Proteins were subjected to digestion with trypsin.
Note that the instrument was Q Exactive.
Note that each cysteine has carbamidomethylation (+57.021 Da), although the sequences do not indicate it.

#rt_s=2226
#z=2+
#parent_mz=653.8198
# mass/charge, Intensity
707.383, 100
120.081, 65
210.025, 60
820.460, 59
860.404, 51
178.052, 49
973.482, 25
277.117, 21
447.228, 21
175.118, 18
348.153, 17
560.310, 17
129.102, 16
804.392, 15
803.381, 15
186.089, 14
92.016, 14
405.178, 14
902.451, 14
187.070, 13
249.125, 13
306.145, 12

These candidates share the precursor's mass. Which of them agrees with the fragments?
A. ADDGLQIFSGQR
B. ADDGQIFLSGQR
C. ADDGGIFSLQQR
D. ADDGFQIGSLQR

Which one? B, ADDGQIFLSGQR. b and y ions matched: 5 for A, 7 for B, 2 for C and 3 for D.

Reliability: 90%
Explained peaks: 175.12 y1, 447.23 y4, 560.31 y5, 707.38 y6, 820.46 y7, 187.07 b2, 860.40 b8, 120.08 imm. F